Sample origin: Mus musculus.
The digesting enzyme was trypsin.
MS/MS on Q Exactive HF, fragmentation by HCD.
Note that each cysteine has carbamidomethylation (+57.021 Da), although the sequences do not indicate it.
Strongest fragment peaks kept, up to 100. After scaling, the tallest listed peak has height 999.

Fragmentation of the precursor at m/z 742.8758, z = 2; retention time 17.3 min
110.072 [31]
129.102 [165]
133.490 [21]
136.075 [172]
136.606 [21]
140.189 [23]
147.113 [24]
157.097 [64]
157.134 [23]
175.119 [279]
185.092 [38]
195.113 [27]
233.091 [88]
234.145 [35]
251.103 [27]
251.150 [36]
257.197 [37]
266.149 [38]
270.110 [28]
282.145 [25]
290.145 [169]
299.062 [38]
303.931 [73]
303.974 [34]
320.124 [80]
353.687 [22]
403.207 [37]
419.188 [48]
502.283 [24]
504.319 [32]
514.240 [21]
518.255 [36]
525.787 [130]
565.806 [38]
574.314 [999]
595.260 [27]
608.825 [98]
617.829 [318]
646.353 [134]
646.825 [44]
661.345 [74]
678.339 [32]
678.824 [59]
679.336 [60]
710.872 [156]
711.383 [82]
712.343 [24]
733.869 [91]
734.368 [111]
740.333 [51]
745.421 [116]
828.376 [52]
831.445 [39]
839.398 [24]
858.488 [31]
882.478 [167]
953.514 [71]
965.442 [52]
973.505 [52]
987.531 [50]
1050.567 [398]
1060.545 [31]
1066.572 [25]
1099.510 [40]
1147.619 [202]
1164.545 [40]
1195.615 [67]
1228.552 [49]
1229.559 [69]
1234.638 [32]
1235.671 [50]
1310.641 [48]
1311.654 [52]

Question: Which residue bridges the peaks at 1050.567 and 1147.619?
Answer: The gap comes to 97.052. The residue that fits is proline (P), residue mass 97.053.

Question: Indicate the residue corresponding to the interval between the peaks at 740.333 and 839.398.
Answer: The step is 99.065; valine (V) has residue mass 99.068 and matches it.

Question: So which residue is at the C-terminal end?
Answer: Residue: arginine (R).

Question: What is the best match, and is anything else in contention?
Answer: {"YSSPPAHVKVEDR": "99%"}

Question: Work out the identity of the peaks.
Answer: 574.314 = y10(2+); 1050.567 = y9; 617.829 = y11(2+); 175.119 = y1; 1147.619 = y10; 136.075 = imm(Y); 290.145 = y2; 882.478 = y7; 646.353 = y5; 525.787 = y9(2+); 745.421 = y6; 734.368 = precursor-NH3(2+); 608.825 = y11-H2O(2+); 733.869 = precursor-H2O(2+); 233.091 = b2-H2O; 320.124 = b3-H2O; 661.345 = y12(2+); 953.514 = y8; 1195.615 = b11; 157.097 = SP-CO internal; 1311.654 = b12 M+1; 740.333 = b7; 1310.641 = b12; 419.188 = y3; 185.092 = SP internal; 565.806 = y10-NH3(2+); 266.149 = PPA internal; 403.207 = PPAH internal; 518.255 = y4; 110.072 = imm(H); 195.113 = PP internal; 251.103 = b2; 1066.572 = b10; 282.145 = SPP internal; 839.398 = b8; 712.343 = a7

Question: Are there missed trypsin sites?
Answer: 1 (after K9).